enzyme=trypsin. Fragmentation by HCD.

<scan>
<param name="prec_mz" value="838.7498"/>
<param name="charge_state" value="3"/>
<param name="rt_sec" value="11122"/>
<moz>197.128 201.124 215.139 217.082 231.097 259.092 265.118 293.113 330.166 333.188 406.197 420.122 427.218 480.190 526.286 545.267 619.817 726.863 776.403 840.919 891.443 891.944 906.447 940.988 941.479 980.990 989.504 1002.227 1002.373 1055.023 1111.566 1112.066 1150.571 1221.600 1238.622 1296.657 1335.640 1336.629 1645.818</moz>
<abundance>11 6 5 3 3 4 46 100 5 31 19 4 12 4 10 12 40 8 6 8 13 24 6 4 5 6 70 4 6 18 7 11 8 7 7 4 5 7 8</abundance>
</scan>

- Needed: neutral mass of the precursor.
  2513.228 Da, calculated as (m/z − 1.00728) × 3.

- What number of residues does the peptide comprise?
  Peptide length = 22 residues.

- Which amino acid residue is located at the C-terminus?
  Arginine, R.

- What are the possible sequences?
  1) YEIMPVTEVVDAFFATRPDASR, probability 99%

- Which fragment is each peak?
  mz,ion
197.128,int PV
201.124,int VT
231.097,int TE
265.118,a2+
293.113,b2+
330.166,int VTE
333.188,y3+
406.197,b3+
427.218,int PVTE
526.286,int PVTEV
545.267,y5+
619.817,y11++
726.863,y13++
776.403,y14++
840.919,y15++
891.443,y16++
891.944,y16++ isotope
980.990,y18-NH3++
989.504,y18++
1055.023,y19++
1111.566,y20++
1112.066,y20++ isotope
1150.571,y10-NH3+
1221.600,y11-NH3+
1238.622,y11+
1335.640,y12-H2O+
1336.629,y12-NH3+

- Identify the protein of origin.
  NH(3)-dependent NAD(+) synthetase (nadE, Q8KEX2), residues 88 to 109.

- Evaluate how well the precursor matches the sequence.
  The theoretical value, m/z 838.7493, yields a relative error of +0.6 ppm.

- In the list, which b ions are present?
  b2 and b3.

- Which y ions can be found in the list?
  y3, y5, y11, y13, y14, y15, y16, y18, y19 and y20.